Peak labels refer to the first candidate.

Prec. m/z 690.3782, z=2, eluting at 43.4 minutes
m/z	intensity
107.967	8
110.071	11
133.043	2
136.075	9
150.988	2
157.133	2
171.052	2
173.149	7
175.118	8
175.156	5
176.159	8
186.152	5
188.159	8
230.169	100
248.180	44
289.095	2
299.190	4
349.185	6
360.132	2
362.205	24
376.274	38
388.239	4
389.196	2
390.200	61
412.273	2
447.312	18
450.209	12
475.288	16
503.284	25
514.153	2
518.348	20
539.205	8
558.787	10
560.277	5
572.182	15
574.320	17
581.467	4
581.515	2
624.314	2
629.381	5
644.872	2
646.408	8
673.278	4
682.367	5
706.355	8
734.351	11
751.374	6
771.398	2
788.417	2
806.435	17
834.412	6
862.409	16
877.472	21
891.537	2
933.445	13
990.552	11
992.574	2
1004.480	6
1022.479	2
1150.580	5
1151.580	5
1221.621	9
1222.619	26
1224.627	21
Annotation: y1 (376.27); y2 (447.31); y3 (518.35); y4 (646.41); y5 (806.44); y6 (877.47); y7 (990.55); b1 (390.20); b2 (503.28); b3 (574.32); b4 (734.35); b5 (862.41); b6 (933.45); b7 (1004.48); y4-NH3 (629.38); a1 (362.21); a2 (475.29); a4 (706.36); a5 (834.41); int(C[Carbamidomethyl]Q) (289.10); int(AC[Carbamidomethyl]Q) (360.13); Imm-C(cam) (133.04); tag ion (230.17)
Candidate: [TMT6plex]-C[Carbamidomethyl]IAC[Carbamidomethyl]QAAK[TMT6plex]
Chance of being right: 99%
Modifications: a TMT 6/10/11-plex tag on the N-terminus, carbamidomethylation on C1, carbamidomethylation on C4 and a TMT 6/10/11-plex tag on K8
Explained intensity: 60%
Bond coverage: 7 of 7
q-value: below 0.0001
From protein: Nuclear pore complex protein Nup153 (Nup153, E9Q3G8)
Protein positions: 674-681
Measured neutral mass: 1378.742 Da

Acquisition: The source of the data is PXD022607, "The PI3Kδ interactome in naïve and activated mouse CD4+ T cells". Sampled organism(s): Mus musculus. The sample: material: CD4+ T cell blasts; extract: streptavidin affinity purification; mixed: p110δ-AviTag vs control pull-down, unstimulated vs TCR-stimulated. The sample was digested using trypsin. Mass spectrometer Q Exactive Plus, fragmentation HCD.